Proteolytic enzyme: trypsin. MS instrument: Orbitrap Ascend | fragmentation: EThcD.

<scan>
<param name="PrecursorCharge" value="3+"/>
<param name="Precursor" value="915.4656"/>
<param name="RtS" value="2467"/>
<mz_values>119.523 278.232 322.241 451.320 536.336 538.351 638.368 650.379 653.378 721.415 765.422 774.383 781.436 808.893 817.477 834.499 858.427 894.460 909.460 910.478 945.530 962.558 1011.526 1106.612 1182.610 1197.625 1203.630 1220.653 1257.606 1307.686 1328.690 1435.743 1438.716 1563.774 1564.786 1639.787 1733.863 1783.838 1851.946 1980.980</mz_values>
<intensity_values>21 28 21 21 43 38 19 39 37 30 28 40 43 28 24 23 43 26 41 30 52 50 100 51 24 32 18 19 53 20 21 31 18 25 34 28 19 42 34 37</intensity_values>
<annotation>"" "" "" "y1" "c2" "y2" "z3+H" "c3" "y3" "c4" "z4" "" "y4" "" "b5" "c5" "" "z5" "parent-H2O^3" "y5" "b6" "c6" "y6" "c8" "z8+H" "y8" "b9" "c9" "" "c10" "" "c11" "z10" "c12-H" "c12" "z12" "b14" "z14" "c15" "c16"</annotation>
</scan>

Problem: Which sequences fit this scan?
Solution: [+304.2071]-VDNALQSGNSQESVTEQDSK[+304.2071]
ID confidence: very strong